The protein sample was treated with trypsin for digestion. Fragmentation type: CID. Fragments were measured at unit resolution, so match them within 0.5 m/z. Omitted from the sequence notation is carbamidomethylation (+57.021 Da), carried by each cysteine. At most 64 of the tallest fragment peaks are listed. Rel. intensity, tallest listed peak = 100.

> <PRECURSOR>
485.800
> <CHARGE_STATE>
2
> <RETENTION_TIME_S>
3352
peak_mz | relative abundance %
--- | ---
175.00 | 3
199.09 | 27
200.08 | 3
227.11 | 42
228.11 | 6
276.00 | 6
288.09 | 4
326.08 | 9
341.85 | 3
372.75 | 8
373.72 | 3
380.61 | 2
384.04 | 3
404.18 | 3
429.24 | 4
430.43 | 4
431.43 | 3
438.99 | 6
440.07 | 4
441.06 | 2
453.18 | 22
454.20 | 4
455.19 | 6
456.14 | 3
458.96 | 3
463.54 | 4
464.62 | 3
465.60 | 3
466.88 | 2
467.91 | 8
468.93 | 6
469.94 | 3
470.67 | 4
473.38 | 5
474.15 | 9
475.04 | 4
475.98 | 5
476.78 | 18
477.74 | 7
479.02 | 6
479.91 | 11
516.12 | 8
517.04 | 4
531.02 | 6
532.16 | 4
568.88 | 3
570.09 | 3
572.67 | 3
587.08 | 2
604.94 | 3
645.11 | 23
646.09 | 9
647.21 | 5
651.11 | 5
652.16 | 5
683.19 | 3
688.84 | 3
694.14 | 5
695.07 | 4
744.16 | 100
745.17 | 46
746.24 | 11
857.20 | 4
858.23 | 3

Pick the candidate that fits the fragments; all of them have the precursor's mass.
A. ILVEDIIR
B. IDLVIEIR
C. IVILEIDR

Result: A, ILVEDIIR. How many b and y ions match? 13 for A, 7 for B and 7 for C.

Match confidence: 99%
Ions assigned: 175.00 = y1, 288.09 = y2, 516.12 = y4, 645.11 = y5, 744.16 = y6, 227.11 = b2, 326.08 = b3, 455.19 = b4, 683.19 = b6, 199.09 = a2, 476.78 = precursor-H2O 2+, 646.09 = y5 isotope, 745.17 = y6 isotope